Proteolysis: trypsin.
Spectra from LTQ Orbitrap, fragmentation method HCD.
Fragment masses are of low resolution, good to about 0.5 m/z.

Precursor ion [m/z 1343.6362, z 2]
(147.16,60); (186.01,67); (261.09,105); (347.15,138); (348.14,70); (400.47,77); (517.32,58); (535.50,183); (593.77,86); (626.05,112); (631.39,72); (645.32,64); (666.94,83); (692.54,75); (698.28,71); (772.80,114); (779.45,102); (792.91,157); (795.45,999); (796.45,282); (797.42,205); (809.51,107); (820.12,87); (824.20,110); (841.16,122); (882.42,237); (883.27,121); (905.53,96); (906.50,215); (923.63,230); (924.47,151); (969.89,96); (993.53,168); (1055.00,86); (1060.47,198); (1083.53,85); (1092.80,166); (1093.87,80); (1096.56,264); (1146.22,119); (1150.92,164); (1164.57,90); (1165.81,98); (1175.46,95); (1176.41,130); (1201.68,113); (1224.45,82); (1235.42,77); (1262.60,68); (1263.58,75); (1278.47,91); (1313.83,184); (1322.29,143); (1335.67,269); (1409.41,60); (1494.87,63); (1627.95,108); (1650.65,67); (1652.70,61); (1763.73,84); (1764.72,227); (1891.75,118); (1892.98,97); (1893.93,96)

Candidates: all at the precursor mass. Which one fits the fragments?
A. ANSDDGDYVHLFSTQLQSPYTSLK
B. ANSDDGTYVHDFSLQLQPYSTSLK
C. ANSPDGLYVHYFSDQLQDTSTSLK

Option B, ANSDDGTYVHDFSLQLQPYSTSLK. How many b and y ions does each candidate match? 11 for A, 18 for B and 6 for C.

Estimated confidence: 0.99
Fragment matches: y1+ = 147.16 | b2+ = 186.01 | y3+ = 347.15 | y5-H2O+ = 517.32 | y5+ = 535.50 | y6+ = 698.28 | y7+ = 795.45 | y7+ M+1 = 796.45 | b8+ = 824.20 | y15++ or b16++ = 882.42 | b9-H2O+ or y8-H2O+ = 905.53 | b9-NH3+ or y8-NH3+ = 906.50 | y8+ or b9+ = 923.63 | b10+ = 1060.47 | y19++ = 1092.80 | y10+ = 1164.57 | b11+ = 1175.46 | b13+ = 1409.41 | y13-NH3+ = 1494.87 | b15+ = 1650.65 | b16+ or y15+ = 1763.73 | b17+ = 1891.75